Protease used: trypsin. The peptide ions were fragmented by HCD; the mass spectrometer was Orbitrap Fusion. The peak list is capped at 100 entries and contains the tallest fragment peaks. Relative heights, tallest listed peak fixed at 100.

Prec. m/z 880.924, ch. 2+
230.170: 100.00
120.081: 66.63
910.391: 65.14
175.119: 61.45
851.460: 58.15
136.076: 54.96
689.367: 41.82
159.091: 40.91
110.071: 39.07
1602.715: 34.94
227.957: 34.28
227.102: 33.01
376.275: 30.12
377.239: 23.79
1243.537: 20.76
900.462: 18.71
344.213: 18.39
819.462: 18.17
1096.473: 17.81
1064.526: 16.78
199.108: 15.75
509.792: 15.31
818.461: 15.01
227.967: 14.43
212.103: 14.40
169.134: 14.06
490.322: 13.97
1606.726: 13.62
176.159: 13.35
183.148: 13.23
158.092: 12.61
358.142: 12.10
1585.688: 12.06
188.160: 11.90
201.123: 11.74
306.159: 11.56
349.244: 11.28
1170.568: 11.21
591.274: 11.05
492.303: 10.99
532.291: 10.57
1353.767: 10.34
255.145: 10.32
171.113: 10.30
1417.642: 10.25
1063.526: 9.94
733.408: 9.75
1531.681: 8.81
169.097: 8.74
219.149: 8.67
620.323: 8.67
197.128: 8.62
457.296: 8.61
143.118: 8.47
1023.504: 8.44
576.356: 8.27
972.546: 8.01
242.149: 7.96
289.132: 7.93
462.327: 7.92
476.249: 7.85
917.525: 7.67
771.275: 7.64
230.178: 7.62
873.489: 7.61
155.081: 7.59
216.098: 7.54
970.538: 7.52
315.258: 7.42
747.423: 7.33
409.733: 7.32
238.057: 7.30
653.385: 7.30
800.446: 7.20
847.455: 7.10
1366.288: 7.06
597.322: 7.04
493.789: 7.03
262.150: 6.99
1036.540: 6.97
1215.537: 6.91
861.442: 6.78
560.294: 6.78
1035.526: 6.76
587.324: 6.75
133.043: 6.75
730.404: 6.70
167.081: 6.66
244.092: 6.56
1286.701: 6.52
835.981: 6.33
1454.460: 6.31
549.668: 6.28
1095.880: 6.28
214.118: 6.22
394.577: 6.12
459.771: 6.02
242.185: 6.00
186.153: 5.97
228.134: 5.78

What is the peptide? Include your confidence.
  [+229.1629]-NC[+57.0215]SFGDWFVLMR (99%)

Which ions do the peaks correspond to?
[(230.17, "tag ion"), (120.08, "imm(F)"), (910.39, "b6"), (175.12, "y1"), (851.46, "y6"), (159.09, "imm(W)"), (1243.54, "b8"), (344.21, "b1"), (1096.47, "b7"), (158.09, "y1-NH3"), (306.16, "y2"), (1170.57, "y9"), (591.27, "b3"), (1417.64, "y11"), (1023.50, "y8"), (289.13, "y2-NH3"), (476.25, "a2"), (1215.54, "a8"), (133.04, "imm(C(cam))")]